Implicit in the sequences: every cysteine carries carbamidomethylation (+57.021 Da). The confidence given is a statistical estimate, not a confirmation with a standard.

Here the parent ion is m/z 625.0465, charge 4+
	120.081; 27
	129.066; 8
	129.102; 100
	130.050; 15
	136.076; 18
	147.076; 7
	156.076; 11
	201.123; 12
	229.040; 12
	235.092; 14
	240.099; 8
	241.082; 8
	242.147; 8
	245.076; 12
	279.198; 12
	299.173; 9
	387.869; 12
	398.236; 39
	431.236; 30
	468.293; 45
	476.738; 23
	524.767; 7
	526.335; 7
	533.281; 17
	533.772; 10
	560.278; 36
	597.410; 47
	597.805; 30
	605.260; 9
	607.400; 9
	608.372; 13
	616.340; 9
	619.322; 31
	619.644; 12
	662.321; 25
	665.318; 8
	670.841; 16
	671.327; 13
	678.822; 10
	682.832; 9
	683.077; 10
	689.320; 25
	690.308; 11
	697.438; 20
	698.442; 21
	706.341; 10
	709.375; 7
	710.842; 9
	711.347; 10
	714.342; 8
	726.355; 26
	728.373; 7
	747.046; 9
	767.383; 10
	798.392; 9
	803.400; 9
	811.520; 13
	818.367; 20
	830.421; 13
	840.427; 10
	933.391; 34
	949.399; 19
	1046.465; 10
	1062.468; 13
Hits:
  KMQAHIQDLEEQLDEEEGARQ | near certain, 99%
Modified residues: none
Elemental formula: C102H165N31O40S
Calculated mass: 2496.1551 Da
Mass error: +0.7 ppm
Intensity explained: 31%
Bonds covered: 13 of 20
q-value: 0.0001
Protein match: Myosin-10 (MYH10, P35580)
Position in protein: 947-967
Neutral mass: 2496.157 Da
Fragment assignments: y5+ = 560.278, y8+ = 933.391, y4+ = 431.236, b10++ = 597.805, b12++ = 726.355, y6+ = 689.320, b11++ = 662.321, b8++ = 476.738, y7+ = 818.367, b9++ = 533.281, y1-NH3+ = 130.050, b18++ = 1062.468, y9+ = 1046.465, y1-H2O+ = 129.066, y1+ = 147.076, b6+ = 709.375, b9-NH3++ = 524.767

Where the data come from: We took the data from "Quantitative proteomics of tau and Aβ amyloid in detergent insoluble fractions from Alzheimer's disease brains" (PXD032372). Species of origin: Homo sapiens. The sample: material: frontal cortex; clinical group: Alzheimer's disease. Digestion protease: Lys-N. Measured on Orbitrap Eclipse (HCD).